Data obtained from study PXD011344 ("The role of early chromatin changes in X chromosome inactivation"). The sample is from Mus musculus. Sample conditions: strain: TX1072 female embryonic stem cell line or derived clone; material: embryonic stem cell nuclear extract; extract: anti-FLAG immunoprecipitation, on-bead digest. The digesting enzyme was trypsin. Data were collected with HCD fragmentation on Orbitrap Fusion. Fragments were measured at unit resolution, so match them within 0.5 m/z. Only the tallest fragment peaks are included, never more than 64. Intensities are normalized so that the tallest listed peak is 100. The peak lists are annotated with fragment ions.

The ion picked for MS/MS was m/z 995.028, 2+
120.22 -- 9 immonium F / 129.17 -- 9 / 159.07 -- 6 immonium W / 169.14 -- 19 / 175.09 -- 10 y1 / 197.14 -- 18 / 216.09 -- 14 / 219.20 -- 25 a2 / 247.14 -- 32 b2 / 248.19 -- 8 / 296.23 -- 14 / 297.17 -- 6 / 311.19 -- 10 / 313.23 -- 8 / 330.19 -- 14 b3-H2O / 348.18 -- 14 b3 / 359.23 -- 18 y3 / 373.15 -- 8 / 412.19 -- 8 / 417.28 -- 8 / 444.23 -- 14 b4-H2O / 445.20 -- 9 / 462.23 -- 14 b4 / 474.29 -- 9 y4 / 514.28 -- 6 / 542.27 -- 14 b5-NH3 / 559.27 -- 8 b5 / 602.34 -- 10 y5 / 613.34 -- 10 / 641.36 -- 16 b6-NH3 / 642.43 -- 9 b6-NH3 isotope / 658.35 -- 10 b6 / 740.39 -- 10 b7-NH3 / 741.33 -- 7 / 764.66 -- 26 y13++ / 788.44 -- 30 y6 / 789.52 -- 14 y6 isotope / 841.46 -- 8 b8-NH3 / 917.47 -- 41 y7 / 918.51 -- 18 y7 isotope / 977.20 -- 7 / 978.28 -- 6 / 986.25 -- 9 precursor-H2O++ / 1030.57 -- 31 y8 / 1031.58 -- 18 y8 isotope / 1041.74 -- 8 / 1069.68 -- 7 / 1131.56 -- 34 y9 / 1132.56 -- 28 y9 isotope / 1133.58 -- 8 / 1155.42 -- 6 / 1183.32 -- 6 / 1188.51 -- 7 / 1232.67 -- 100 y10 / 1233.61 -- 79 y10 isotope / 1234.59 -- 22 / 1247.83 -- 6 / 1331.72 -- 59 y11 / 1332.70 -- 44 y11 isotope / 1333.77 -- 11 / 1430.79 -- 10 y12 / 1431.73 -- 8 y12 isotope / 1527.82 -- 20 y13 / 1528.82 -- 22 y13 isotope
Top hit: VFTNPVVTTLEWQDALR, 0.99
Modified residues: none
Elemental formula: C91H141N23O27
Theoretical neutral mass: 1988.0367 Da
Explained intensity: 77%
Backbone bonds with an ion: 14 of 16
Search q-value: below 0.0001
Protein: Tastin (Troap, B7ZNG4)
Protein positions: 638-654
Observed mass: 1988.041 Da
Order taken from the database: V1-F2, A15-L16